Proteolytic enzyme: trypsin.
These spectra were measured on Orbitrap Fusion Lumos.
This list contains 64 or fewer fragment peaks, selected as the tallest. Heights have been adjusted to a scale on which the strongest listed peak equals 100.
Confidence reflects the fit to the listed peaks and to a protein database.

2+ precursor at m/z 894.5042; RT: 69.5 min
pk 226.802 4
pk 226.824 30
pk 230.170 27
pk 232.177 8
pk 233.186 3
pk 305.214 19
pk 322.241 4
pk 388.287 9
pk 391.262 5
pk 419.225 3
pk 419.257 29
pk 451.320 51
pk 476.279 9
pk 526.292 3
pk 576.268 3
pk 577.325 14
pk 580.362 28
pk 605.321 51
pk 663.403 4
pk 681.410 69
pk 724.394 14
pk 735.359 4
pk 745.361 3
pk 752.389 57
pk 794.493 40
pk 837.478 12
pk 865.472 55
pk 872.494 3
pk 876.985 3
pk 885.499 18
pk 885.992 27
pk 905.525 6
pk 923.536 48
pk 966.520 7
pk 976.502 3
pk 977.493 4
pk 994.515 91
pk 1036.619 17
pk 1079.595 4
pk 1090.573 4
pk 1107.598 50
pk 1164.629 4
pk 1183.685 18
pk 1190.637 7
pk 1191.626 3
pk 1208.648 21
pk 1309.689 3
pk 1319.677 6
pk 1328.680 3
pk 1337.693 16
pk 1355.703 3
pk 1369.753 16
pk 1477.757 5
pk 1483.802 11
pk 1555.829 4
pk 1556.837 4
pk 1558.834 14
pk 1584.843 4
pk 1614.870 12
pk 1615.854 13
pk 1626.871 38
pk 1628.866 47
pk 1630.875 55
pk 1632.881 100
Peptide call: [TMTpro]-NGEFIEITEK[TMTpro] (almost certain, 99%)
Modified residues: a TMTpro tag on the N-terminus and a TMTpro tag on K10 | Chemical formula: C68[13C]14H132N14[15N]4O25 | Matched intensity: 66% | Bonds covered: 9 of 9 | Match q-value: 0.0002 | Observed mass: 1786.994 Da | Residues the ladder does not order: none
Fragment annotation:
pk 226.802 4 unassigned
pk 226.824 30 unassigned
pk 230.170 27 unassigned
pk 232.177 8 unassigned
pk 233.186 3 unassigned
pk 305.214 19 cleaved tag
pk 322.241 4 unassigned
pk 388.287 9 unassigned
pk 391.262 5 a1
pk 419.225 3 unassigned
pk 419.257 29 b1
pk 451.320 51 y1
pk 476.279 9 b2
pk 526.292 3 unassigned
pk 576.268 3 unassigned
pk 577.325 14 a3
pk 580.362 28 y2
pk 605.321 51 b3
pk 663.403 4 y3-H2O
pk 681.410 69 y3
pk 724.394 14 a4
pk 735.359 4 b4-NH3
pk 745.361 3 unassigned
pk 752.389 57 b4
pk 794.493 40 y4
pk 837.478 12 a5
pk 865.472 55 b5
pk 872.494 3 unassigned
pk 876.985 3 unassigned
pk 885.499 18 prec-H2O++
pk 885.992 27 prec-NH3++
pk 905.525 6 y5-H2O
pk 923.536 48 y5
pk 966.520 7 a6
pk 976.502 3 b6-H2O
pk 977.493 4 b6-NH3
pk 994.515 91 b6
pk 1036.619 17 y6
pk 1079.595 4 unassigned
pk 1090.573 4 b7-NH3
pk 1107.598 50 b7
pk 1164.629 4 unassigned
pk 1183.685 18 y7
pk 1190.637 7 b8-H2O
pk 1191.626 3 b8-NH3
pk 1208.648 21 b8
pk 1309.689 3 a9
pk 1319.677 6 b9-H2O
pk 1328.680 3 unassigned
pk 1337.693 16 b9
pk 1355.703 3 unassigned
pk 1369.753 16 y9
pk 1477.757 5 unassigned
pk 1483.802 11 unassigned
pk 1555.829 4 unassigned
pk 1556.837 4 unassigned
pk 1558.834 14 unassigned
pk 1584.843 4 unassigned
pk 1614.870 12 unassigned
pk 1615.854 13 unassigned
pk 1626.871 38 unassigned
pk 1628.866 47 unassigned
pk 1630.875 55 unassigned
pk 1632.881 100 unassigned